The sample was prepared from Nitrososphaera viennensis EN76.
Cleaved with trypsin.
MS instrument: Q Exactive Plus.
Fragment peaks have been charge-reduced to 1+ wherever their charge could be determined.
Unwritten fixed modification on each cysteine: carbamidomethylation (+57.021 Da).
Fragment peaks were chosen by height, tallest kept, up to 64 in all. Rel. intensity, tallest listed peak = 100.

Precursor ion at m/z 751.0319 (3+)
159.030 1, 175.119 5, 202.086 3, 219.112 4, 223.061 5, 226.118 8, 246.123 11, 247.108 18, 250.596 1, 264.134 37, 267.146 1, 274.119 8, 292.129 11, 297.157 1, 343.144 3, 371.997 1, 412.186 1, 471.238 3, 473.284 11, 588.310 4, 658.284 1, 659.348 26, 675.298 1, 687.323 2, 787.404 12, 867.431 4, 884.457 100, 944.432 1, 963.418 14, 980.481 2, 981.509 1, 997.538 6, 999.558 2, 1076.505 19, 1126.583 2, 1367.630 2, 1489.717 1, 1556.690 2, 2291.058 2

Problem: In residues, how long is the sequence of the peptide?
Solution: 20 residues long.

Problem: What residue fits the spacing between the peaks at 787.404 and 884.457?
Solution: The residue mass of proline (P) is 97.053, which matches the gap of 97.053.

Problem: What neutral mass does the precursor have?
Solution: The expression (m/z − 1.00728) × 3 evaluates to 2250.074 Da.

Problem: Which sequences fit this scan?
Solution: QYPGGMKDTFELPQADANIR
How sure: 99%

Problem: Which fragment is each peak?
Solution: y8 = 884.457, a2 = 264.134, y6 = 659.348, y7 = 787.404, y4 = 473.284, b2 = 292.129, int(PQ) = 226.118, b2-H2O = 274.119, y9 = 997.538, y1 = 175.119, y5 = 588.310, y8-NH3 = 867.431, int(PGGMK) = 471.238, int(PGGM) = 343.144, y10 = 1126.583, y18++ = 980.481, b12 = 1367.630, int(PQAD) = 412.186, y13 = 1489.717, int(PQA) = 297.157

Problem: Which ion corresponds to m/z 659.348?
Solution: m/z 659.348 represents y6, namely the last 6 residues (ADANIR), charge 1+.